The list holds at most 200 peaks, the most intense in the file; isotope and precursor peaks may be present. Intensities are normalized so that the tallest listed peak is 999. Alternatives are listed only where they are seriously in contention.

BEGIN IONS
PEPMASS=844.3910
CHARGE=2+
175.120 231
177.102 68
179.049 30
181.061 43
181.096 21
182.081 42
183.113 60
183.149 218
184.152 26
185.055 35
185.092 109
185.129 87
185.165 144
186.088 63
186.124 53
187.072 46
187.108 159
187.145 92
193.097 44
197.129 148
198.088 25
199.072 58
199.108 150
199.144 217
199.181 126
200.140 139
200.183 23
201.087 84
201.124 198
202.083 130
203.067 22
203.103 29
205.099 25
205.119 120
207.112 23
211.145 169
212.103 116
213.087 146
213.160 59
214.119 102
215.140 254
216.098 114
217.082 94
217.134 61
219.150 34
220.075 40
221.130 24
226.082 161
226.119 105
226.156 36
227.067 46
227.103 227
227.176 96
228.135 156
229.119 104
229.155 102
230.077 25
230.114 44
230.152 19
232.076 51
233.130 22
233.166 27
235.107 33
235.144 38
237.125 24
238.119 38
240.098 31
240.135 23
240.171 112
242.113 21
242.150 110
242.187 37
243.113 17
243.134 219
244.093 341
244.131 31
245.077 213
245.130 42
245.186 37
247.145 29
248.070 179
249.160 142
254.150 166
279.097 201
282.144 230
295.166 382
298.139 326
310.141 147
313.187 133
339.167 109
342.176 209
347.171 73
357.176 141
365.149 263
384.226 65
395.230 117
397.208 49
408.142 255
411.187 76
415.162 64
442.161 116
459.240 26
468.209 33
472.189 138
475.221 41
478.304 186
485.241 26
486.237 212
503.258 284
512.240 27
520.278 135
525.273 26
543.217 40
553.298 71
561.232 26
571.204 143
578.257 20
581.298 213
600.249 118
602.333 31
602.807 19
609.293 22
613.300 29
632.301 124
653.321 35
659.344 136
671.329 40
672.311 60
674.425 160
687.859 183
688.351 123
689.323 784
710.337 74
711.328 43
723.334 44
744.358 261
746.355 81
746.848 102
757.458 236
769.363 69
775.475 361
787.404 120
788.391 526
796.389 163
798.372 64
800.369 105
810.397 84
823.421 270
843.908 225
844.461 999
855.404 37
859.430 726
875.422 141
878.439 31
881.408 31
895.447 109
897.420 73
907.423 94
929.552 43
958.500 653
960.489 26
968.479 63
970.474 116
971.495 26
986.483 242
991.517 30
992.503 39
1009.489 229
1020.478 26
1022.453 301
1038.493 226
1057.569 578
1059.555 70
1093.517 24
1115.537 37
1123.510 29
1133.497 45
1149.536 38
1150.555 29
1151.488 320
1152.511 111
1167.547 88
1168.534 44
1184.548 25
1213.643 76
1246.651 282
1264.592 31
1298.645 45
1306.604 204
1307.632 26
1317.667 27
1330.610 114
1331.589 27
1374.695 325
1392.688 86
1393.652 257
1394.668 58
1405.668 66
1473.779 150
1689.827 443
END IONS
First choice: IEPPDTGLYYDEYL
Probability correct: 65%
Observed mass: 1686.767 Da
Peaks accounted for:
ion	m/z
y2	295.166
b2	243.134
b6	653.321
b7	710.337
b8	823.421
b9	986.483
b10	1149.536
b11	1264.592
y11-18	1330.610
b9-18	968.479
a2	215.140

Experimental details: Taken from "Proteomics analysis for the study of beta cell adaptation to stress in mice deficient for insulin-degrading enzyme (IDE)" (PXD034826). The sample under study is from Mus musculus. Protease: trypsin. Measurements were performed with timsTOF as the instrument. Multiply charged fragments may be listed at their singly charged m/z, since the data were charge-deconvoluted.